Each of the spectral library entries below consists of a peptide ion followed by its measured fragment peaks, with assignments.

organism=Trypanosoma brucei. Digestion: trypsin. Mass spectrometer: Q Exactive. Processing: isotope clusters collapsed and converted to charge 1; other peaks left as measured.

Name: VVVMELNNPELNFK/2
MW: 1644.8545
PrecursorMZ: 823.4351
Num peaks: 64
101.072 83
102.056 70 imm. E
110.072 74
120.081 185 imm. F
129.103 186 y1-H2O
130.087 90 y1-NH3
136.076 393
147.113 148 y1
155.118 111
171.150 688 a2
175.120 185
185.165 63
193.098 367
199.145 999 b2
199.181 75
201.124 184
203.122 179 int(VM-CO)
221.092 143
227.103 64 int(PE)
229.118 136
231.117 185 int(VM)
253.192 81
259.091 73
261.091 188 int(ME)
279.097 65
294.183 173 y2
298.213 485 b3
300.120 159
303.215 59
358.161 66
360.158 237 int(VME)
374.174 70 int(MEL)
385.208 58
408.226 236 y3
413.204 140
454.234 80 int(NPEL)
459.226 145 int(VVME)
521.310 174 y4
526.288 134
572.312 70
730.400 136
746.417 221
747.406 771 y6
845.498 91
861.451 287 y7
922.437 105
939.444 159
940.447 324
958.459 62 y8-NH3
975.490 480 y8
1008.550 62
1087.516 98
1088.574 394 y9
1105.603 600
1158.543 63
1200.586 78 y10-NH3
1217.619 341 y10
1234.638 79
1348.662 461 y11
1447.727 72 y12
1512.737 230
1611.808 93
1724.883 59
2137.063 73
Posterior probability: 99%

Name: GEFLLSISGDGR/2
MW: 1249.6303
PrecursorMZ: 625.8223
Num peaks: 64
101.072 63
102.056 74 imm. E
104.053 59
110.072 178
116.071 39
120.081 947 imm. F
129.103 286
130.066 53
130.086 99
136.076 274
141.103 55
143.118 69
147.113 112
157.134 68
158.093 44 y1-NH3
159.077 75 a2
159.091 83
159.113 114
169.098 46
169.134 36
171.113 43
171.149 57
173.128 68 int(LS-CO)
175.119 229 y1
183.113 45 int(LS-H2O)
185.165 118
187.072 202 b2
187.108 105
187.144 53
199.181 96 int(LL-CO)
200.140 55
201.123 93 int(LS)
213.160 55
215.140 46
227.176 68 int(LL)
228.135 54
232.141 370 y2
233.165 126 int(FL-CO)
251.150 44
261.160 109 int(FL)
300.156 46
301.187 115
327.202 36
334.140 468 b3
402.204 50
404.191 79 y4
419.230 72 a4
447.227 105 b4
491.223 298 y5
516.246 50
532.313 48
537.317 61
604.305 243 y6
650.327 51
673.325 37 y7-H2O
691.337 999 y7
733.387 35
786.407 61 y8-H2O
804.423 630 y8
837.426 55
917.509 176 y9
1064.594 63
1385.756 106
1542.676 109
Posterior probability: 99%